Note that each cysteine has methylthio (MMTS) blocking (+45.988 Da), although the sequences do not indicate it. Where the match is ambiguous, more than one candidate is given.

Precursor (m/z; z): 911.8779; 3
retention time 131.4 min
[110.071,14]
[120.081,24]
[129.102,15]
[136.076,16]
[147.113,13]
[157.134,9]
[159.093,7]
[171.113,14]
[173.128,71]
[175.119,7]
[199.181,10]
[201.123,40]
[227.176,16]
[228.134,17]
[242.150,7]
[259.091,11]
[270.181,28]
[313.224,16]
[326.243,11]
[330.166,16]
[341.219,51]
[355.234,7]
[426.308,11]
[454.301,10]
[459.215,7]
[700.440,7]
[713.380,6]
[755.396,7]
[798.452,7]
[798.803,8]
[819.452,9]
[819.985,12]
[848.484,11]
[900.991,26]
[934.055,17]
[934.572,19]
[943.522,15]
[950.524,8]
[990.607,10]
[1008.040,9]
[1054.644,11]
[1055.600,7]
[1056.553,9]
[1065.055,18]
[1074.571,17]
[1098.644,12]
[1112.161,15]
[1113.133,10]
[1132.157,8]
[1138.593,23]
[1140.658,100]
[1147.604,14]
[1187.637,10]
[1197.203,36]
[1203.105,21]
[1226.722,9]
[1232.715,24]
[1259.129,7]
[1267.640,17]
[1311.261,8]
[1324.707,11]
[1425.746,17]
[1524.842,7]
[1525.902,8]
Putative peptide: IGVAIGDQILDLSVIKHLFTGPVLSK (0.90)
Modified residues: none; Chemical formula: C127H213N31O35; Theoretical neutral mass: 2732.5840 Da; Backbone bonds with an ion: 14 of 25; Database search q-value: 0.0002; Protein's organism: Rattus norvegicus; Observed mass: 2732.612 Da
Annotated peaks:
| m/z | ion |
|---|---|
| 147.11 | y1 |
| 848.48 | y8 |
| 1098.64 | y10 |
| 1226.72 | y11 |
| 1525.90 | y14 |
| 819.99 | y15++ |
| 934.06 | y17++ |
| 990.61 | y18++ |
| 1054.64 | y19++ |
| 1112.16 | y20++ |
| 1140.66 | y21++ |
| 1197.20 | y22++ |
| 1232.72 | y23++ |
| 171.11 | b2 |
| 270.18 | b3 |
| 341.22 | b4 |
| 454.30 | b5 |
| 129.10 | y1-H2O |
| 1132.16 | y21-NH3++ |
| 934.57 | b18-H2O++ |
| 313.22 | a4 |
| 426.31 | a5 |
| 173.13 | internal LS-CO |
| 199.18 | internal IL-CO |
| 201.12 | internal LS |
| 227.18 | internal IL |
| 228.13 | internal GVA |
| 242.15 | internal QI |
| 355.23 | internal QIL |
| 110.07 | immonium H |
| 120.08 | immonium F |

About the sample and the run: The origin of the sample is Rattus norvegicus. Sample conditions: strain: BXH6 recombinant inbred; material: liver; genotype: wild type. The proteins were cleaved with trypsin. The mass spectrometer used was Orbitrap Exploris 480, with HCD as the fragmentation method.